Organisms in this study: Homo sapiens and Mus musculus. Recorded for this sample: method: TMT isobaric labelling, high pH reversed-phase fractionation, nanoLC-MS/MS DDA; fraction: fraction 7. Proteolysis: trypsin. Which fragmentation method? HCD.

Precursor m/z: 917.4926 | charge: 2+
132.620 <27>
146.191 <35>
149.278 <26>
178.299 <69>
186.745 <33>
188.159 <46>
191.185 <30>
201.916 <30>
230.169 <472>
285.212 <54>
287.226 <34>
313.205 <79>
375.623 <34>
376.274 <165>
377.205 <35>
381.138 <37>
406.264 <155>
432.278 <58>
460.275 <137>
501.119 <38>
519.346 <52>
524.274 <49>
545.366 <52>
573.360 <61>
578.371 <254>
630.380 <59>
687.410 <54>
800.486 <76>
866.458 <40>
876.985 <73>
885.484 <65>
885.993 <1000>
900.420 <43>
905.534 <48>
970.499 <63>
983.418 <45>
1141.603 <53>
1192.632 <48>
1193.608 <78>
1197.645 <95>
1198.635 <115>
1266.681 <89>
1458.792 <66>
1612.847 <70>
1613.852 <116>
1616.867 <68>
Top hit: [+229.1629]-M[+15.9949]FIGGLSW[+3.9949]DTTK[+229.1629] (0.85)
Calculated mass: 1832.9748 Da | Mass error: -2.3 ppm | Intensity explained: 35% | Bond coverage: 7 of 11 | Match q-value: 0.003 | Precursor neutral mass: 1832.971 Da | Order taken from the database: G4-L6, S7-W8
Assignments: 376.274 (y1), 578.371 (y3), 970.499 (y6), 1197.645 (y9), 377.205 (b1), 524.274 (b2), 1141.603 (b8), 866.458 (y5-NH3), 460.275 (b2-CH4SO), 573.360 (b3-CH4SO), 630.380 (b4-CH4SO), 800.486 (b6-CH4SO), 230.169 (cleaved tag)